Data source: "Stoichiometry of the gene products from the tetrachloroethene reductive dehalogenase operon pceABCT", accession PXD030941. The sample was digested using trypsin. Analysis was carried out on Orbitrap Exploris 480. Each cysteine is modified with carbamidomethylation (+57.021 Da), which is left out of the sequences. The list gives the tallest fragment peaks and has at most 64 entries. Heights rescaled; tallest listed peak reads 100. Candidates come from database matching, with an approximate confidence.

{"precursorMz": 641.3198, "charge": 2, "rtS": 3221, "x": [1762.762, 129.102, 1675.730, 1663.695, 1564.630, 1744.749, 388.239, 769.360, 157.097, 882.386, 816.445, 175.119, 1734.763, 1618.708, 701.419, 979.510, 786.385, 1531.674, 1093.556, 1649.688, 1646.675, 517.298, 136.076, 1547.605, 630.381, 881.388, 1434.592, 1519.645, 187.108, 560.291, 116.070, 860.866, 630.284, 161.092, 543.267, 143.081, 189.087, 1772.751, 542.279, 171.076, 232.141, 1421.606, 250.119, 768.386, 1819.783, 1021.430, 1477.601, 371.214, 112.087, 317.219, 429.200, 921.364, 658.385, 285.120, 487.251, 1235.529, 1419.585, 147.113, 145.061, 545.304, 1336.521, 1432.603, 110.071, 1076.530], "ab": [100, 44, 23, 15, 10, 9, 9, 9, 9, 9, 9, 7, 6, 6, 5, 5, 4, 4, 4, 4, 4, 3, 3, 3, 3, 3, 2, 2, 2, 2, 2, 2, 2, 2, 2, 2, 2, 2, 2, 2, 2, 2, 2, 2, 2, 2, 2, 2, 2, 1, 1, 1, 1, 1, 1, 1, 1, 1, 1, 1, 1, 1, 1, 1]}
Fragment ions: y1 (147.113), y3 (317.219), y5 (517.298), y6 (630.381), y7 (701.419), y8 (816.445), y9 (979.510), y10 (1093.556), b2 (189.087), y1-H2O (129.102), y10-NH3 (1076.530), b2-H2O (171.076), b3-H2O (285.120), a2 (161.092), immonium Y (136.076)
Candidate sequences:
#1 STNYDAIEAGLK (90%)
Modifications: none | Monoisotopic mass: 1280.6248 Da | Precursor error: +0.2 ppm | Explained intensity: 23% | Bond coverage: 8 of 11 | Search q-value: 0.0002 | Neutral mass: 1280.625 Da | Specificity: one end was not made by the enzyme | Order not shown by the fragments: S1-T2, E8-A9, G10-L11